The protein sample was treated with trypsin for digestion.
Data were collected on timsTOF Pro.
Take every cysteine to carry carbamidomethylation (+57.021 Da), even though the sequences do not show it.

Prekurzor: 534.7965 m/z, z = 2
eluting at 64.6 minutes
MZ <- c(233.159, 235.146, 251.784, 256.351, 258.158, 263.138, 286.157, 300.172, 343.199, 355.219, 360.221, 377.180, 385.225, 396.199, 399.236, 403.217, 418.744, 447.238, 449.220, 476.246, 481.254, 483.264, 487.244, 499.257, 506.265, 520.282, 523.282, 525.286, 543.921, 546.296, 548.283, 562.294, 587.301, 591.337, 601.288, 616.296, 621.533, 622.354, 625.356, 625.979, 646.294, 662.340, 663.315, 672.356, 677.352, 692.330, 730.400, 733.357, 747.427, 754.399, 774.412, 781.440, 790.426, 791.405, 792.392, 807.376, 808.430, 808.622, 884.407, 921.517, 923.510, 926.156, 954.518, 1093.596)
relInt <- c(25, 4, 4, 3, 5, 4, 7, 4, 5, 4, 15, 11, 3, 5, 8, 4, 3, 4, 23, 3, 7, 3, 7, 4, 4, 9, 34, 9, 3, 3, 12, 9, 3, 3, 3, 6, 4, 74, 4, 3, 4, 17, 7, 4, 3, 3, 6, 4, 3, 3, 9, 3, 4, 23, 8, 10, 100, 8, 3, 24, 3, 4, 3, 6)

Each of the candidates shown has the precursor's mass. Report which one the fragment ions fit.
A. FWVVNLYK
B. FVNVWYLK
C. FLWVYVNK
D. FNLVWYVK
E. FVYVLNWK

Answer: C
Looking at matched b and y ions, we get 1 for A, 1 for B, 6 for C, 1 for D and 3 for E.

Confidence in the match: 0.99
Assigned peaks:
233.159,a2
263.138,VY internal
343.199,y3-NH3
360.221,y3
377.180,YVN internal
396.199,y6-NH3++
399.236,LWV internal
447.238,b3
476.246,VYVN internal
506.265,y4-NH3
523.282,y4
546.296,b4
548.283,WVYV internal
622.354,y5
790.426,b6-H2O
791.405,y6-NH3
808.430,b6
921.517,y7